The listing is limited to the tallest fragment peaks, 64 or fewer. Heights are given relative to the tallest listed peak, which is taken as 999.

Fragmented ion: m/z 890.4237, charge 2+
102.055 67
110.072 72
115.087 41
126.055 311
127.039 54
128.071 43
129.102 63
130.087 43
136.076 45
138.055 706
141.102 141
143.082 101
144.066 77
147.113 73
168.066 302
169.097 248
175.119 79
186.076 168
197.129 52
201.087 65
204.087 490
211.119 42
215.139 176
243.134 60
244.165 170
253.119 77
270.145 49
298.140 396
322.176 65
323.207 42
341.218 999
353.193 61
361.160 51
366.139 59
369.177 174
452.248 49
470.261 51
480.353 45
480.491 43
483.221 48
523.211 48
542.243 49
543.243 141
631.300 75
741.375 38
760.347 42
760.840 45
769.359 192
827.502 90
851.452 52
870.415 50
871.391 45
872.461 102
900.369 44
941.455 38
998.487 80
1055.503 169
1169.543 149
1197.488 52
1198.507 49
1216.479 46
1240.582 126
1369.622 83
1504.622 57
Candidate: ELPAEANGGAEEAAEPPK (secure)
Share of listed intensity explained: 45% | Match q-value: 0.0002 | From protein: Recombination repair protein 1 (Rrp1, P27864) | Measured neutral mass: 1778.833 Da | Residues whose order the peaks leave open: E1-L2, P3-A4, E12-A14
Matched peaks: y(3) 341.218, PAE internal 298.140, y(16)^2+ 769.359, a(2) 215.139, PAEA internal 369.177, y(2) 244.165, y(11) 1055.503, y(12) 1169.543, y(13) 1240.582, y(14) 1369.622, y(10) 998.487, y(1) 147.113, a(1) 102.055, b(3)-H2O 322.176, y(1)-H2O 129.102, b(2) 243.134, y(4) 470.261, y(8) 870.415, y(4)-H2O 452.248, PAEAN internal 483.221, y(16)-NH3^2+ 760.840, y(1)-NH3 130.087, y(16)-H2O^2+ 760.347, y(3)-H2O 323.207, y(9) 941.455, y(7) 741.375

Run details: The sample was obtained from Drosophila melanogaster. Enzyme: trypsin. For these measurements the instrument was Q Exactive and fragmentation was done by HCD.